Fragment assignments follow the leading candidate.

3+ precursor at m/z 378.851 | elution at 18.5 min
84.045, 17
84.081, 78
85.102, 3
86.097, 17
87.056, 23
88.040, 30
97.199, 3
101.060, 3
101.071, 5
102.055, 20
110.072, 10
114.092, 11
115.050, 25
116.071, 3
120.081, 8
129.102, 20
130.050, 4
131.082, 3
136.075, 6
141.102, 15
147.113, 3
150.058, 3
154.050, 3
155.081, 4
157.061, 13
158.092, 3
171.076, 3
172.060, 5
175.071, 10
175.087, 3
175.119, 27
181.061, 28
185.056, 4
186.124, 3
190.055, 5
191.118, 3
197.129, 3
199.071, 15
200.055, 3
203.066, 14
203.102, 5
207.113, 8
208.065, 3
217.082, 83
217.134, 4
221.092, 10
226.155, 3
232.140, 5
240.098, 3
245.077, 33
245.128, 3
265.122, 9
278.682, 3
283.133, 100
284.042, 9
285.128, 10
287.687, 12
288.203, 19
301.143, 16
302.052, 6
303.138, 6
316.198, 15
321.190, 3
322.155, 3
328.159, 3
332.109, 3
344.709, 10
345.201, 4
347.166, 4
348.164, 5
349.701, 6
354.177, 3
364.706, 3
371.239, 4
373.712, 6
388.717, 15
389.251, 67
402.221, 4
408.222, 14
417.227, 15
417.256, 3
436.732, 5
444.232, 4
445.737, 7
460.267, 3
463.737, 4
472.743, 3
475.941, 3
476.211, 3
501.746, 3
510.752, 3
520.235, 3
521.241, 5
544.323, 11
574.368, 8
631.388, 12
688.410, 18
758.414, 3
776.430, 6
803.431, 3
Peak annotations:
84.05  Imm-E-H2O
86.10  Imm-L/I
88.04  a1
102.06  Imm-E
158.09  y1-NH3
175.12  y1
186.12  y3-H2O^2
217.08  a2
245.08  b2
288.20  y2
316.20  y4^2
332.11  b3
344.71  y5^2
371.24  y3-H2O
389.25  y3
402.22  y6^2
436.73  y7-H2O^2
445.74  y7^2
501.75  y8-NH3^2
631.39  y4
688.41  y5
803.43  y6
Putative IDs:
* DESDGK(gg)TLR: near certain, 99%
Elemental formula: C44H75N15O20
Share of listed intensity explained: 37%
Protein match: SHSP domain-containing protein (hsp-25, Q17849)
Measured neutral mass: 1133.531 Da
Order not shown by the fragments: D1-E2

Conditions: The sample comes from Caenorhabditis elegans. Conditions of this sample: material: whole worms; genotype: wild type; time: day 5 of adulthood; extract: diGly (K-ε-GG) peptide enrichment; treatment: rpn-6 RNAi. Protein cleavage by trypsin. Fragmentation was carried out by HCD, with Q Exactive HF as the instrument.